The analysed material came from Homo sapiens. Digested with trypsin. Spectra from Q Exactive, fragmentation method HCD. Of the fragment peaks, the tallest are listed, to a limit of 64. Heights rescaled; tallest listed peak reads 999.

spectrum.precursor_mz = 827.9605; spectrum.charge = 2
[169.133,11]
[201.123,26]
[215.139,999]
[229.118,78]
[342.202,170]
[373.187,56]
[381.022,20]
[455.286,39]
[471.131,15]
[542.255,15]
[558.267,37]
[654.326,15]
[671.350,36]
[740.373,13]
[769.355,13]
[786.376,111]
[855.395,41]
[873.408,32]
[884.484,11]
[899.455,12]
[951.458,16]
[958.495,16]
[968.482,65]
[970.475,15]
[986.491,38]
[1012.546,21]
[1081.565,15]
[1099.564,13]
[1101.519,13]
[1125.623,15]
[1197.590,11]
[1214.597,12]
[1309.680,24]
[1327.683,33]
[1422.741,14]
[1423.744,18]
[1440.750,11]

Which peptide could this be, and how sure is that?
* DILLPFQGQLDSIPV (prob. 99%)

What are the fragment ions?
201.12 is a2, 215.14 is y2, 229.12 is b2, 342.20 is b3, 373.19 is PFQ internal, 455.29 is b4, 558.27 is PFQGQ internal, 671.35 is PFQGQL internal, 884.48 is b8, 1012.55 is b9, 1125.62 is b10, 1309.68 is b12-H2O, 1327.68 is b12, 1423.74 is b13-NH3

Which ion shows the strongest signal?
At m/z 215.139 the ion is y2, which denotes the last 2 residues (PV), charge 1+.

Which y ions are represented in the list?
y2.

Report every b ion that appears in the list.
b2, b3, b4, b8, b9, b10 and b12.